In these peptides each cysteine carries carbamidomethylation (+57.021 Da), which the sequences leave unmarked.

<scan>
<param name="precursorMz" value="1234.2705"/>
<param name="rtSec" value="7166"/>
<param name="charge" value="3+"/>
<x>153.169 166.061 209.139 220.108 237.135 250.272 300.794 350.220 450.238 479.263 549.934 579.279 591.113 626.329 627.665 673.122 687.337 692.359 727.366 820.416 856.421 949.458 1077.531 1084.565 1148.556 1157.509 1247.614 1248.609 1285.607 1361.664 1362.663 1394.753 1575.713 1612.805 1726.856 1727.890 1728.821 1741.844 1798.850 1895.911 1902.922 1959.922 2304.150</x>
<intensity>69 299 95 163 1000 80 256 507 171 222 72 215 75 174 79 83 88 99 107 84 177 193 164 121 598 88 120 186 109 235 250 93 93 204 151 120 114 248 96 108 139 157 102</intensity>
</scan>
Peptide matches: {"VHIEFTEGEDKITLEGPTEDVNVAQEQIEGM[Oxidation]VK": "99%"}
Mods: oxidation on M31
Elemental formula: C159H254N40O59S
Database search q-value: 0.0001
Protein match: Vigilin (Hdlbp, Q9Z1A6)
Position in protein: 397-429
Species: Rattus norvegicus
Precursor neutral mass: 3699.790 Da
Annotation: 209.139 (a2) | 237.135 (b2) | 350.220 (b3) | 450.238 (y4) | 479.263 (b4) | 579.279 (y5) | 626.329 (b5) | 692.359 (y6) | 727.366 (b6) | 820.416 (y7) | 856.421 (b7) | 949.458 (y8) | 1077.531 (y9) | 1084.565 (y10-CH4SO) | 1148.556 (y10) | 1157.509 (b10) | 1247.614 (y11) | 1285.607 (b11) | 1361.664 (y12) | 1362.663 (y12 iso1) | 1612.805 (b14) | 1741.844 (b15) | 1798.850 (b16) | 1895.911 (b17) | 1902.922 (y17) | 1959.922 (y18)

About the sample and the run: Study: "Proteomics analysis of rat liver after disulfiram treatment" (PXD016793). The sample originates from Rattus norvegicus. Sample conditions: strain: Sprague-Dawley; material: liver; treatment: disulfiram; dose: 100 mg/kg body weight; medium: standard diet; time: 12 weeks. Proteolytic enzyme: trypsin. Spectra were recorded on Q Exactive using HCD fragmentation.